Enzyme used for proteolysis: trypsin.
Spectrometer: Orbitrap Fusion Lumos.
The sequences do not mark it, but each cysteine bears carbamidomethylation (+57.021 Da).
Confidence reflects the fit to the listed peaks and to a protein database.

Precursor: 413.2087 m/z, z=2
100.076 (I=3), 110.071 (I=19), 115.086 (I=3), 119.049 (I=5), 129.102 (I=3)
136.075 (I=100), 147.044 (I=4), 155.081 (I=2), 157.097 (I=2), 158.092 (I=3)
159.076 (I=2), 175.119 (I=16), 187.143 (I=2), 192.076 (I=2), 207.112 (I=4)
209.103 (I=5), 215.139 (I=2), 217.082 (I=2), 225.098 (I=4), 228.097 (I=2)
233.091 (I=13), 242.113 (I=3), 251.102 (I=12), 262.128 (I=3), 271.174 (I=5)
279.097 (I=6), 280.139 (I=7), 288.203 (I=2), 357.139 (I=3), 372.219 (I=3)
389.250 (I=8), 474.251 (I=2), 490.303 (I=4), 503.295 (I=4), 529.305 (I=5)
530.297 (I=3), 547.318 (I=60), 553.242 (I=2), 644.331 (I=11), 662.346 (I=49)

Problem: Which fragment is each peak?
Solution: 175.119 -> y1+ +R, 288.203 -> y2+ +L, 389.250 -> y3+ +T, 547.318 -> y5+ +GT, 662.346 -> y6+ +D, 279.097 -> b2+ +YD, 158.092 -> y1-NH3+, 271.174 -> y2-NH3+, 372.219 -> y3-NH3+, 529.305 -> y5-H2O+, 530.297 -> y5-NH3+, 644.331 -> y6-H2O+, 251.102 -> a2+, 159.076 -> int. GT, 187.143 -> int. TL-CO, 215.139 -> int. TL, 136.075 -> Imm-Y

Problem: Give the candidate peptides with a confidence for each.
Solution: YDGTTLR
Confidence: 99%

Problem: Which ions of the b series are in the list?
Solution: b2.

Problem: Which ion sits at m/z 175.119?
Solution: The ion y1+ accounts for m/z 175.119: the last residue (R), charge 1+.

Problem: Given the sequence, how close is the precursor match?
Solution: Using the theoretical m/z of 413.2087, one obtains an error of 0.0 ppm.